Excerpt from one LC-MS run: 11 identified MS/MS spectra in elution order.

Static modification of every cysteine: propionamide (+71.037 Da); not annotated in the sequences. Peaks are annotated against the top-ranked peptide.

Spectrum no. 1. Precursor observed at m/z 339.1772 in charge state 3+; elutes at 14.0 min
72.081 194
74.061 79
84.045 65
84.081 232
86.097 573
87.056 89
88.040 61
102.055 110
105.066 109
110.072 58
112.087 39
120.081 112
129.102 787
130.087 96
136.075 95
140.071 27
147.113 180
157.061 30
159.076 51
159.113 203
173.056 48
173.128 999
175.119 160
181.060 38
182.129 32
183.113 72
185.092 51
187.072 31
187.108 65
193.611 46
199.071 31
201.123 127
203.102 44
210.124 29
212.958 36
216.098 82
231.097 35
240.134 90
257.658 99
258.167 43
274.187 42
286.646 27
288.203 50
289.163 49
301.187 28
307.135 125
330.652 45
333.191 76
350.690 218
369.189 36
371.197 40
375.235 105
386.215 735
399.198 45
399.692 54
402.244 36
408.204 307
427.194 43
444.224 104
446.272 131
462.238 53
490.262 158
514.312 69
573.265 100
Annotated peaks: y1 175.119 | y3 289.163 | y4 386.215 | y4^2+ 193.611 | y5 514.312 | y5^2+ 257.658 | y7^2+ 350.690 | y8^2+ 408.204 | b2 201.123 | y4-17 369.189 | y8-18^2+ 399.198 | y8-17^2+ 399.692 | b2-18 183.113 | a2 173.128 | int. GE-28 159.076 | int. DG 173.056 | int. GE 187.072 | E-18 immonium 84.045 | K-17 immonium 84.081 | L/I immonium 86.097 | D immonium 88.040 | E immonium 102.055 | R-17 immonium 112.087
Shortlist:
* SLDGEKPGGR [almost certain]
Elemental formula: C41H70N14O16
Theoretical neutral mass: 1014.5094 Da
Protein: ARVCF delta catenin family member (ARVCF, A0A3Q1LPQ8)
Taxon: Bos taurus

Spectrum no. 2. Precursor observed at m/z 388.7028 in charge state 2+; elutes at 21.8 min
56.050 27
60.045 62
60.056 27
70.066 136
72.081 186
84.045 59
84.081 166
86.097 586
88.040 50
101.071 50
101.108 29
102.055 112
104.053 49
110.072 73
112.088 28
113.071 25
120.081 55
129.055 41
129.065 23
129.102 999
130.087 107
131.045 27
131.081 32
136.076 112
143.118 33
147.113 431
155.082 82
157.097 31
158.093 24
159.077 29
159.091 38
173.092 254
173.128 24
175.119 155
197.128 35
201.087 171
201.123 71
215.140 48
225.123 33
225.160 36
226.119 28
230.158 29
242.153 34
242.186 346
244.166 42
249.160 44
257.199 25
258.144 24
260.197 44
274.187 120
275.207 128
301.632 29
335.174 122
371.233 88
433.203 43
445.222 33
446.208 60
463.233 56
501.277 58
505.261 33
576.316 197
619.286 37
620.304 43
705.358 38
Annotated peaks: y1 147.113 | y3 335.174 | y4 463.233 | y5 576.316 | y6 705.358 | b2 201.087 | y1-18 129.102 | y1-17 130.087 | y4-18 445.222 | y4-17 446.208 | a2 173.092 | E-18 immonium 84.045 | K-17 immonium 84.081 | L/I immonium 86.097 | Q immonium 101.071 | K immonium 101.108 | E immonium 102.055 | M immonium 104.053
Shortlist:
* AEIQGMK [almost certain]
Elemental formula: C32H57N9O11S
Theoretical neutral mass: 775.3898 Da
Protein: Guided entry of tail-anchored proteins factor 1 (GET1, Q3SZ26)
Taxon: Bos taurus

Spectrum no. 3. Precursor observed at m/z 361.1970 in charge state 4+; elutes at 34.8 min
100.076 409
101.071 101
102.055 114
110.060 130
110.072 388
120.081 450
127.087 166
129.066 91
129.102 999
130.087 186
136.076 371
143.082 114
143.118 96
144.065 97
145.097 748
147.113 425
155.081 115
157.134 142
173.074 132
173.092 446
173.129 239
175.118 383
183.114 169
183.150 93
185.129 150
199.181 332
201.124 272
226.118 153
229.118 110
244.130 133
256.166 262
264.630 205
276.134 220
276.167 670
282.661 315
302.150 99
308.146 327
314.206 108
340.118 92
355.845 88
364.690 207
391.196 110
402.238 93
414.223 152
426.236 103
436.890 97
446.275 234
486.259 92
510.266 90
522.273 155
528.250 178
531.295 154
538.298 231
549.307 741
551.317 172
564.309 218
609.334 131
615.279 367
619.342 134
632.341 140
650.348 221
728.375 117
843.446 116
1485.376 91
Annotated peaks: y1 147.113 | y3 391.196 | y4 528.250 | y4^2+ 264.630 | y6 728.375 | y6^2+ 364.690 | y7^2+ 414.223 | y1-18 129.102 | y1-17 130.087 | E immonium 102.055 | H immonium 110.072
Shortlist:
* TIEGITVTVHM[Oxidation]PK [highly likely]
Elemental formula: C63H108N16O20S
Theoretical neutral mass: 1440.7647 Da
Protein: AP-3 complex subunit mu-1 (AP3M1, Q24K11)
Taxon: Bos taurus

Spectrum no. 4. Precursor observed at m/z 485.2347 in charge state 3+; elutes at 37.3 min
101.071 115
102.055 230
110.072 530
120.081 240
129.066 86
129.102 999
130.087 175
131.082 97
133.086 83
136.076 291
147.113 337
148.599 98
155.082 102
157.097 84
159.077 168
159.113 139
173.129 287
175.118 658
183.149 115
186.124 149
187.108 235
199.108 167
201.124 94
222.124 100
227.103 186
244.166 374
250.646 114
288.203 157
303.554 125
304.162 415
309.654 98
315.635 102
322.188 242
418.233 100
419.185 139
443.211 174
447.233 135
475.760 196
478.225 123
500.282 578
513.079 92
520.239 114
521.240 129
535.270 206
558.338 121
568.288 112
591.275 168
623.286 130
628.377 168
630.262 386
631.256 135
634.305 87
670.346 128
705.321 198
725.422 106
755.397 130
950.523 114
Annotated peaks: y1 175.118 | y2 304.162 | y3 419.185 | y4 520.239 | y5 591.275 | y6 705.321 | y10^2+ 535.270 | b2 159.077 | y9-17^2+ 478.225 | b6-18 521.240 | a2 131.082 | E immonium 102.055
Shortlist:
* GTPEPGPLNATDER [almost certain]
Elemental formula: C60H96N18O24
Theoretical neutral mass: 1452.6845 Da
Protein: Aspartyl aminopeptidase (DNPEP, Q2HJH1)
Taxon: Bos taurus

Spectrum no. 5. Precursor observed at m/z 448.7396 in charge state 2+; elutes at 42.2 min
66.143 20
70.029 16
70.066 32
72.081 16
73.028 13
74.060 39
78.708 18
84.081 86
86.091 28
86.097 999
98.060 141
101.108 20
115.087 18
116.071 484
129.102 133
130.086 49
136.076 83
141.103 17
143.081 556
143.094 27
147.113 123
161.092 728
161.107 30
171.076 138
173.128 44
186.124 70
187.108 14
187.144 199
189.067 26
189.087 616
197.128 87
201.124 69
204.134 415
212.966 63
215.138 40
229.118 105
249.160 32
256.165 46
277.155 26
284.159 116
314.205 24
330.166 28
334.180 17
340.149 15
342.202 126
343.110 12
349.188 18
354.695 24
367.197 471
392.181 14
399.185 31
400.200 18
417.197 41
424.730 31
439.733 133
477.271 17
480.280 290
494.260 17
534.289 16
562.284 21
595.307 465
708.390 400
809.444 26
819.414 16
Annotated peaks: y1 147.113 | y2 204.134 | y3 367.197 | y4 480.280 | y5 595.307 | y6 708.390 | y6^2+ 354.695 | y7 809.444 | b2 189.087 | b4 417.197 | y1-18 129.102 | y1-17 130.086 | y2-18 186.124 | y2-17 187.108 | y3-18 349.188 | b2-18 171.076 | b3-18 284.159 | b4-18 399.185 | a2 161.092 | precursor-18^2+ 439.733 | int. TL-28 187.144 | int. TL-18 197.128 | int. LD-28 201.124 | int. TL 215.138 | int. LD 229.118 | int. IY-28 249.160 | int. IY 277.155 | int. TLD 330.166 | int. LDI 342.202 | int. DIY 392.181 | T immonium 74.060 | K-17 immonium 84.081 | L/I immonium 86.097 | K immonium 101.108 | Y immonium 136.076
Shortlist:
* STLDIYGK [almost certain]
Elemental formula: C40H65N9O14
Theoretical neutral mass: 895.4651 Da
Protein: Peroxisomal trans-2-enoyl-CoA reductase (PECR, A0AAA9TJG9)
Taxon: Bos taurus

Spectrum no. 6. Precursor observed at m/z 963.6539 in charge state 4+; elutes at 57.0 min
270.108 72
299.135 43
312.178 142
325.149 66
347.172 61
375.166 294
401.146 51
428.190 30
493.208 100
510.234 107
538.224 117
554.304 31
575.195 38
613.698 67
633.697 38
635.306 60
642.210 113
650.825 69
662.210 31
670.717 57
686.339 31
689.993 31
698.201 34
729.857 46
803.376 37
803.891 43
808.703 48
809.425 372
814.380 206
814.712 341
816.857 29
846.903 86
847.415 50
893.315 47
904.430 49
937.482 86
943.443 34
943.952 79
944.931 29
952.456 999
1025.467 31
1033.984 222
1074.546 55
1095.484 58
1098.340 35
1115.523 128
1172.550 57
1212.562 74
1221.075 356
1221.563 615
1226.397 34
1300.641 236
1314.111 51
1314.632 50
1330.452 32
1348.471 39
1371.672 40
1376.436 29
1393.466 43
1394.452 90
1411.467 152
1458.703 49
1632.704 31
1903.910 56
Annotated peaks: y2 312.178 | y4 554.304 | y7 809.425 | y8 937.482 | y9 1074.546 | y11 1300.641 | y11^2+ 650.825 | y12 1371.672 | y12^2+ 686.339 | y13 1458.703 | y13^2+ 729.857 | y15^2+ 846.903 | y17 1903.910 | y17^2+ 952.456 | y17^3+ 635.306 | y18^2+ 1033.984 | y19^2+ 1115.523 | y20^2+ 1172.550 | y21^2+ 1221.075 | y21^3+ 814.380 | b3 270.108 | b4 401.146 | b5 575.195 | b9 1098.340 | b10 1226.397 | b13 1411.467 | y17-18^2+ 943.443 | y17-17^2+ 943.952 | y18-17^2+ 1025.467 | y21-17^2+ 1212.562 | b13-18 1393.466 | b13-17 1394.452 | int. PNS 299.135 | int. PNY 375.166 | y21^3+ iso1 814.712
Shortlist:
* DGPMCM[Oxidation]M[Oxidation]DNQGGAPNYYPNSFSAPEHQPSALEHR [highly likely]
Elemental formula: C161H235N47O56S4
Theoretical neutral mass: 3850.5869 Da
Protein: Catalase (CAT, P00432)
Taxon: Bos taurus

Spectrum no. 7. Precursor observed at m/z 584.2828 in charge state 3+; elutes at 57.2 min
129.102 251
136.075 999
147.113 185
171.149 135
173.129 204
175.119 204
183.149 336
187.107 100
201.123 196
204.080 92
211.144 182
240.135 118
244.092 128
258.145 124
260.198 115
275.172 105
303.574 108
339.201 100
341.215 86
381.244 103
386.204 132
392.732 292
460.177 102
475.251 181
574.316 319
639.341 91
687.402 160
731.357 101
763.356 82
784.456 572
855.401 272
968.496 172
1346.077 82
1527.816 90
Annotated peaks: y1 147.113 | y2 275.172 | y4 475.251 | y5 574.316 | y6 687.402 | y7 784.456 | y7^2+ 392.732 | y1-18 129.102 | y2-17 258.145 | y3-18 386.204 | a2 204.080 | int. PL-28 183.149 | int. PL 211.144 | int. DQ 244.092 | Y immonium 136.075
Shortlist:
* GCLDQDTYPLVAEQK [highly likely]
Elemental formula: C75H119N19O27S
Theoretical neutral mass: 1749.8244 Da
Protein: Epiplakin 1 (EPPK1, A0A3Q1LMV9)
Taxon: Bos taurus

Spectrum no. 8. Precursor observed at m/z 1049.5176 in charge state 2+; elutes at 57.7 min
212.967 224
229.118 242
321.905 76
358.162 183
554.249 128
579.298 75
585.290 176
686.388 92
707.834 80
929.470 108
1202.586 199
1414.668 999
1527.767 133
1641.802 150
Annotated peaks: y6 686.388 | y8 929.470 | y10 1202.586 | y12 1414.668 | y12^2+ 707.834 | y13 1527.767 | y14 1641.802 | b2 229.118 | b3 358.162 | b5-17 554.249
Shortlist:
* VEEVNLPDCVNEGQVQVR [highly likely]
Elemental formula: C87H144N26O32S
Theoretical neutral mass: 2097.0161 Da
Protein: Prostaglandin reductase 2 (PTGR2, Q32L99)
Taxon: Bos taurus

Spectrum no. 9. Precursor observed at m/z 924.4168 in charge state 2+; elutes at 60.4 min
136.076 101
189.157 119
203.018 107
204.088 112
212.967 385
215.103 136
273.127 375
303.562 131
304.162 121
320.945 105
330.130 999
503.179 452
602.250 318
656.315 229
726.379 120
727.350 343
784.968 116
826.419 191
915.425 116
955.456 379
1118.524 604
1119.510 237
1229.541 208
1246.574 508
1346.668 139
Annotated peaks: y2 304.162 | y5 656.315 | y6 727.350 | y7 826.419 | y8 955.456 | y9 1118.524 | y10 1246.574 | b2 273.127 | b4 503.179 | b5 602.250 | int. VD 215.103 | int. VDD 330.130 | Y immonium 136.076
Shortlist:
* [Acetyl]-MVDDVQYEVASQHER [almost certain]
Elemental formula: C77H118N22O29S
Theoretical neutral mass: 1846.8156 Da
Protein: Solute carrier family 7 member 7 (SLC7A7, A0A3Q1LXY7)
Taxon: Bos taurus

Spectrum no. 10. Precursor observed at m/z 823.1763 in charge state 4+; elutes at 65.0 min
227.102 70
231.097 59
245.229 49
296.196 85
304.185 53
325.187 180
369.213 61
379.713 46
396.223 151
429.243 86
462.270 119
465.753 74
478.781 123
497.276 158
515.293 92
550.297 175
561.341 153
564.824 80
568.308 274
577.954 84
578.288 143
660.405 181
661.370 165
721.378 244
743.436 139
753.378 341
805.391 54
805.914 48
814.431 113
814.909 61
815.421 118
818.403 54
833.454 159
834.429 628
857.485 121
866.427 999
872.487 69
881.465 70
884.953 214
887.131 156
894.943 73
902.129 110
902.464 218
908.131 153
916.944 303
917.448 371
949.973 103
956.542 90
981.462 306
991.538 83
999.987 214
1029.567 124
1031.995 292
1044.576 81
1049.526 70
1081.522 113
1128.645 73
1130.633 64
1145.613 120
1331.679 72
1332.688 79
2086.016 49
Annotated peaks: y14^2+ 753.378 | y16^2+ 866.427 | y16^3+ 577.954 | y17^2+ 916.944 | y18^2+ 981.462 | y19^2+ 1031.995 | y20^2+ 1081.522 | y26^3+ 908.131 | b4 369.213 | b5 497.276 | b6 568.308 | b9 833.454 | b11 1029.567 | b12 1128.645 | y14-64^2+ 721.378 | y16-64^2+ 834.429 | y17-64^2+ 884.953 | y20-64^2+ 1049.526 | b6-18 550.297 | int. PVV 296.196 | int. PVQ 325.187 | int. APVQ 396.223 | int. PPAPV 462.270 | int. PPAPVV 561.341 | y16^3+ iso1 578.288 | y17^2+ iso1 917.448
Shortlist:
* TAPVQAPPAPVVVTETPEPTM[Oxidation]TSGVYRPPGAR [highly likely]
Elemental formula: C145H233N39O46S
Theoretical neutral mass: 3288.6813 Da
Protein: CDV3 homolog (CDV3, E1BEM3)
Taxon: Bos taurus

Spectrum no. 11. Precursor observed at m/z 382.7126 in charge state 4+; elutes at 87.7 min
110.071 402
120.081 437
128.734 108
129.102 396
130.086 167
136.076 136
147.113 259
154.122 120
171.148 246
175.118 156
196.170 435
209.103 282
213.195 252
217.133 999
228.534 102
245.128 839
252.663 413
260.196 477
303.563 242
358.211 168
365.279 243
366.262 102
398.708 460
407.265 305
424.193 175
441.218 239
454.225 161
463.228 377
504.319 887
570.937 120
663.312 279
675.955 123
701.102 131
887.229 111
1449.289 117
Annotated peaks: y1 147.113 | y2 260.196 | y3 407.265 | y4 504.319 | y4^2+ 252.663 | b2 209.103 | b4 424.193 | b7^2+ 398.708 | b8^2+ 463.228 | y1-18 129.102 | y1-17 130.086 | b8-18^2+ 454.225 | int. PF-28 217.133 | int. PF 245.128 | int. PFL 358.211 | H immonium 110.071 | F immonium 120.081
Shortlist:
* HANTKPFEVPFLK [almost certain]
Elemental formula: C73H110N18O18
Theoretical neutral mass: 1526.8245 Da
Protein: Nudix hydrolase 5 (NUDT5, A0AAA9TPZ1)
Taxon: Bos taurus

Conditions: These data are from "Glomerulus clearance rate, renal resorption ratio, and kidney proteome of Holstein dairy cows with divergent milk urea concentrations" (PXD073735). Species sampled: Bos taurus. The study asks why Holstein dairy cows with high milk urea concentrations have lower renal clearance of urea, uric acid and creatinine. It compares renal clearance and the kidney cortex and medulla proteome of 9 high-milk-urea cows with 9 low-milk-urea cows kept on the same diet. Sample details: strain: German Holstein; material: kidney cortex and medulla; medium: total mixed ration, 15% crude protein. Protease: trypsin. The spectra were recorded on Q Exactive HF.